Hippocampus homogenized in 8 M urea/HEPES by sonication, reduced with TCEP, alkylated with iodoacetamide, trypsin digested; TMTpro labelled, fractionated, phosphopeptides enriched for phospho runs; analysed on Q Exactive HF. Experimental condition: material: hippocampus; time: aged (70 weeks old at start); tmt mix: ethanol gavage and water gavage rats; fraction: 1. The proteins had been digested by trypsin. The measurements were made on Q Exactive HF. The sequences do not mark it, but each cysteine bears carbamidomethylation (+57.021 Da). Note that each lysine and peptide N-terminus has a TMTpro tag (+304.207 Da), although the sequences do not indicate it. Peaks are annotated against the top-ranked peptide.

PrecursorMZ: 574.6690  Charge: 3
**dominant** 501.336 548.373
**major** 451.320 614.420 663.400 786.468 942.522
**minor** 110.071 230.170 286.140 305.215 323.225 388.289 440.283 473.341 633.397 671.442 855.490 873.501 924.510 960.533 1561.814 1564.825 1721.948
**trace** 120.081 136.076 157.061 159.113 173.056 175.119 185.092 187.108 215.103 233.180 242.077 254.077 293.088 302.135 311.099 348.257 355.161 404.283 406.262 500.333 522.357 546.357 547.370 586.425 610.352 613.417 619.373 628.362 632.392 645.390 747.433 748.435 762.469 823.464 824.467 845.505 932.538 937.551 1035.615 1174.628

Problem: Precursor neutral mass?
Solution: Take the m/z, subtract 1.00728, multiply what remains by 3, and you get 1720.985 Da.

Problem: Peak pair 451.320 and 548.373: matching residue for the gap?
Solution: Gap: 97.053 | Match: proline (P) | Residue mass: 97.053

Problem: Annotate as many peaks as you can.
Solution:
ion	m/z
y1+	451.320
y2+	548.373
y3+	663.400
y4+	762.469
b2+	501.336
b3+	614.420
b4+	671.442
b5+	786.468
b6+	873.501
b7+	960.533
b9+	1174.628
y3-H2O+	645.390
b6-H2O+	855.490
b7-H2O+	942.522
a2+	473.341
a3+	586.425
a6+	845.505
a7+	932.538
internal SV-CO	159.113
internal GD	173.056
internal SV	187.108
internal VD	215.103
internal IGD	286.140
internal SVD	302.135
cleaved tag	305.215

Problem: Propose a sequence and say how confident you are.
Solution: PVIGDSSVDPK
Assignment confidence: 99%

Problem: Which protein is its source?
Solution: 2-oxoadipate dehydrogenase complex component E1 (Dhtkd1, Q4KLP0), residues 790 to 800.

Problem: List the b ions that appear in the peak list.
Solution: b2, b3, b4, b5, b6, b7 and b9.

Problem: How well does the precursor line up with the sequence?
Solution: Using the theoretical m/z of 574.6692, one obtains an error of -0.3 ppm.

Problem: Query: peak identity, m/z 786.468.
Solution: What appears at m/z 786.468 is b5+, namely the first 5 residues (PVIGD), charge 1+.